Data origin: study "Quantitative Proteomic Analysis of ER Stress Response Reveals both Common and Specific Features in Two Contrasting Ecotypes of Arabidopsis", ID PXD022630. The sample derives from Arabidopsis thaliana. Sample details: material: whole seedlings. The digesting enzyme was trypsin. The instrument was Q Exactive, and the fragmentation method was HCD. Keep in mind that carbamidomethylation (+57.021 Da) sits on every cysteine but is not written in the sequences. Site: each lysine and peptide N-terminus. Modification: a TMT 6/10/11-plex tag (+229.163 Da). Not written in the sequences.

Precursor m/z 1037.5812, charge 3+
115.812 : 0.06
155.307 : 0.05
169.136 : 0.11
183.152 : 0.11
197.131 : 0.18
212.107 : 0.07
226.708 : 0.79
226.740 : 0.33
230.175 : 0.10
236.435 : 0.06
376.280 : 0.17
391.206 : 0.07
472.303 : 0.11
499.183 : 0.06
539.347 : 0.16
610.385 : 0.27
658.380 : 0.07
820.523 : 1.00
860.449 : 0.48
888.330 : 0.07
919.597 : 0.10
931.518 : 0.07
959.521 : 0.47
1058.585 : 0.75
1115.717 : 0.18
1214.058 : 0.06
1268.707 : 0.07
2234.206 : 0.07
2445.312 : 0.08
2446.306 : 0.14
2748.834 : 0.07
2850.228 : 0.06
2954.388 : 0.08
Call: LEWSDVVPLTQDDGPNPVVPIAYK
Chance of being right: 0.99
Other possibilities: none close
Modified residues: only the fixed ones | Molecular formula: C138[13C]8H226N30[15N]2O42 | Monoisotopic mass: 3109.6741 Da | Precursor error: +15.3 ppm | Matched intensity: 66% | Measured neutral mass: 3109.722 Da | Order not shown by the fragments: L1-E2, S4-D5, P8-N16, P17-V18, P20-I21
Peak identities:
ion	m/z
internal VP-CO	169.136
internal VP	197.131
internal PN	212.107
tag ion	230.175
y1	376.280
b2	472.303
y2	539.347
y3	610.385
b3	658.380
y5	820.523
b5	860.449
y6	919.597
a6	931.518
b6	959.521
b7	1058.585
y8	1115.717